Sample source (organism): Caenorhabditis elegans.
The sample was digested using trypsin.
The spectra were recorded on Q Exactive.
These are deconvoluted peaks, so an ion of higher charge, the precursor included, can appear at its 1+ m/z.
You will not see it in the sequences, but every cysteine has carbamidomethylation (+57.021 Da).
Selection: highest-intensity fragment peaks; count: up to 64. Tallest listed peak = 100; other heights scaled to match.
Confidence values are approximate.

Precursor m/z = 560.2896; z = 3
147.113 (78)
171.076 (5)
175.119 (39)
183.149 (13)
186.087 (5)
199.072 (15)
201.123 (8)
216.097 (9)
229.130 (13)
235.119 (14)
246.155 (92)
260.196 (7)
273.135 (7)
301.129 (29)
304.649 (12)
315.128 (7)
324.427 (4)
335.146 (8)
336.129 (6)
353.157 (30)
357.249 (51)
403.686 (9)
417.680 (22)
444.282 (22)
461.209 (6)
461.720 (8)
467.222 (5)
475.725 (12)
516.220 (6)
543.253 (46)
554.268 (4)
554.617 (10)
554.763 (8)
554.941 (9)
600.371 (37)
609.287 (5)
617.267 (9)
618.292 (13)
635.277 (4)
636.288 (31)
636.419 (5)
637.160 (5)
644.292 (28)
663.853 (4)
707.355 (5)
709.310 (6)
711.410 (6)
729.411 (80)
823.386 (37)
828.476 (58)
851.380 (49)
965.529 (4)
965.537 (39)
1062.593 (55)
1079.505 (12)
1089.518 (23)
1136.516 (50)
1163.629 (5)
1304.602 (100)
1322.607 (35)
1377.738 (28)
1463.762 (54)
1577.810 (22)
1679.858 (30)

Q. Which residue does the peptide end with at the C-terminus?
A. Lysine [K].

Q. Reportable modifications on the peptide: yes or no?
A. Nope.

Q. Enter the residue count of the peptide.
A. 15 residues long.

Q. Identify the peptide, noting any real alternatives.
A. TNHYTPHVEGVSPLK (confidence 0.99)

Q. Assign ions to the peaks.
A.
147.113	y1+
199.072	b2-NH3+
216.097	b2+
235.119	PH internal
260.196	y2+
273.135	HY-CO internal
301.129	HY internal
335.146	b3-H2O+
336.129	b3-NH3+
353.157	b3+
357.249	y3+
417.680	b7-NH3++
444.282	y4+
475.725	b8++
516.220	b4+
554.617	prec-NH3+++
600.371	y6+
609.287	b11-H2O++
617.267	b5+
618.292	b11++
663.853	y12++
711.410	y7-H2O+
729.411	y7+
823.386	a7+
828.476	y8+
851.380	b7+
965.537	y9+
1062.593	y10+
1136.516	b10+
1163.629	y11+
1304.602	b12-H2O+
1322.607	b12+
1463.762	y13+
1577.810	y14+

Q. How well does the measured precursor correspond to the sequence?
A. The calculated value is m/z 560.2898, and the resulting error is -0.3 ppm.